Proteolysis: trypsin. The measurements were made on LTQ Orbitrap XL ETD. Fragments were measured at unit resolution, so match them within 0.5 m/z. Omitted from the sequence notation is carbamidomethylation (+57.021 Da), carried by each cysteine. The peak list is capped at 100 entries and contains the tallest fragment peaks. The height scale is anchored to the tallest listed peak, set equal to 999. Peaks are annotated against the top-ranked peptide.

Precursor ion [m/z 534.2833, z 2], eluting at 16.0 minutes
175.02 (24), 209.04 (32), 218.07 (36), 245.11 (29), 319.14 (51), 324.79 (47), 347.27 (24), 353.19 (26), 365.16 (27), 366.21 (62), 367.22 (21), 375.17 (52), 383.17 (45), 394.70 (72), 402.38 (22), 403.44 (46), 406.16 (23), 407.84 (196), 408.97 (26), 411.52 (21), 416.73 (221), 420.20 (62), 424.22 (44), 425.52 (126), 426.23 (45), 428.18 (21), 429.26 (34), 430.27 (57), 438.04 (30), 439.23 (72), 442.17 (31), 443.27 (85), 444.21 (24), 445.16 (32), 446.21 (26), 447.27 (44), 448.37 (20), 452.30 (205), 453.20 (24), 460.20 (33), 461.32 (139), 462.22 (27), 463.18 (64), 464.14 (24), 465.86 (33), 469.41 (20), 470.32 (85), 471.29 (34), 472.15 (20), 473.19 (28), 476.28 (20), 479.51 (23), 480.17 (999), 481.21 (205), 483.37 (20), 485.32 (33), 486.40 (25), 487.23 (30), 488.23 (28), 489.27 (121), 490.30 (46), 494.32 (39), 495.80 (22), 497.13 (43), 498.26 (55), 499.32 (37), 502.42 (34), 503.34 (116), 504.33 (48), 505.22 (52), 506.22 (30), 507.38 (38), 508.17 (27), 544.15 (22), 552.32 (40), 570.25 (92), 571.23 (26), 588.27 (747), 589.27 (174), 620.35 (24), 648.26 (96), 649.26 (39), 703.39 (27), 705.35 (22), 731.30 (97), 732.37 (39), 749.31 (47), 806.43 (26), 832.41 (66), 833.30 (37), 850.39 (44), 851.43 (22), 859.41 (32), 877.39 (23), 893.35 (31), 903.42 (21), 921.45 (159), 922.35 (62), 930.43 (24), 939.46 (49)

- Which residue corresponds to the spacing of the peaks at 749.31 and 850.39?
  For a gap of 101.08, the match is threonine (T), with residue mass 101.05.

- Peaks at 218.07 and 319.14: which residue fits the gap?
  Observed difference: 101.07. Matching residue: threonine (T). Residue mass: 101.05.

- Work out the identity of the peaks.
  218.07 is y2 | 319.14 is y3 | 420.20 is y4 | 588.27 is y6 | 703.39 is y7 | 859.41 is y8 | 930.43 is y9 | 209.04 is b2 | 365.16 is b3 | 480.17 is b4 | 648.26 is b6 | 749.31 is b7 | 850.39 is b8 | 921.45 is b9 | 461.32 is b9²⁺ | 473.19 is y5-H2O | 570.25 is y6-H2O | 463.18 is b4-NH3 | 731.30 is b7-H2O | 832.41 is b8-H2O | 903.42 is b9-H2O | 452.30 is a4 or b9-H2O²⁺ | 464.14 is b4-NH3 iso1 | 481.21 is b4 iso1 | 589.27 is y6 iso1 | 649.26 is b6 iso1 | 851.43 is b8 iso1 | 922.35 is b9 iso1

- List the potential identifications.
  HARDPATTAK (secure, 99%)

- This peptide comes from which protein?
  Uncharacterized protein (TCDM_06825, V5BFQ6), residues 487 to 496.

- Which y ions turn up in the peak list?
  y2, y3, y4, y6, y7, y8 and y9.

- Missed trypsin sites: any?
  1 (after R3).